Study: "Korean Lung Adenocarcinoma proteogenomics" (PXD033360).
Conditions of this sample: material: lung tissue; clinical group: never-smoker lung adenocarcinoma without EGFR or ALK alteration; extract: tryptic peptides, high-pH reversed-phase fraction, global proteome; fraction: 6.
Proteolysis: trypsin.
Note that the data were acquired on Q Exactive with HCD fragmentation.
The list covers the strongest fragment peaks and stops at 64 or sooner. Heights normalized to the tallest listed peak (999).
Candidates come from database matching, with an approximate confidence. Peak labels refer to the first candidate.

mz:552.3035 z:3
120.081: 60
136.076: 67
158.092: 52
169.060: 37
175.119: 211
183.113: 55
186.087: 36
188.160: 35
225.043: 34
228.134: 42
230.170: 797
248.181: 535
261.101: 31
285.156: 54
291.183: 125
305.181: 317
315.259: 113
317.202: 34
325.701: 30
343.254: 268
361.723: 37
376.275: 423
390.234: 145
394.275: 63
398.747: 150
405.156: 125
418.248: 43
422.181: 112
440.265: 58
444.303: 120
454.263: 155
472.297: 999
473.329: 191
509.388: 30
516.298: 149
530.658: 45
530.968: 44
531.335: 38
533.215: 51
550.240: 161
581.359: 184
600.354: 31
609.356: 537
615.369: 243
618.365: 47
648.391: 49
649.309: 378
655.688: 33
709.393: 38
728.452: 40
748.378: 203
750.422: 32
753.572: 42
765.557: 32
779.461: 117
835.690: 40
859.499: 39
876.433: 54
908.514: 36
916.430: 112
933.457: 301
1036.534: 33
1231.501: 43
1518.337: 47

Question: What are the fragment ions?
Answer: y1 +R (175.119), y3 +C[Carbamidomethyl]S (422.181), y4 +Q (550.240), y5 +V (649.309), y6 +V (748.378), y7 +Q (876.433), y8 +G (933.457), b1 +[TMT6plex]-I (343.254), b2 +E (472.297), b3 +H (609.356), b3^2 (305.181), b4^2 +L (361.723), b5 +G (779.461), b5^2 (390.234), b6^2 +Q (454.263), y1-NH3 (158.092), y3-NH3 (405.156), y4-NH3 (533.215), y8-NH3 (916.430), a1 (315.259), a2 (444.303), a3 (581.359), int GQ (186.087), int QV (228.134), int GQV (285.156), intact tag (230.170)

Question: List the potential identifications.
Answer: [TMT6plex]-IEHLGQVVQC[Carbamidomethyl]SR
P(correct): 99%
Other possibilities: nothing close

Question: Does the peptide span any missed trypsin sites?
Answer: No site was missed.

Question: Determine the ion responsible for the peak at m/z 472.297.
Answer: The peak at m/z 472.297 comes from b2, that is, the first 2 residues (IE), charge 1+.

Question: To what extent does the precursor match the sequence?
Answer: Theoretical m/z = 552.3014, thus error = +3.8 ppm.

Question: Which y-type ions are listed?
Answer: y1, y3, y4, y5, y6, y7 and y8.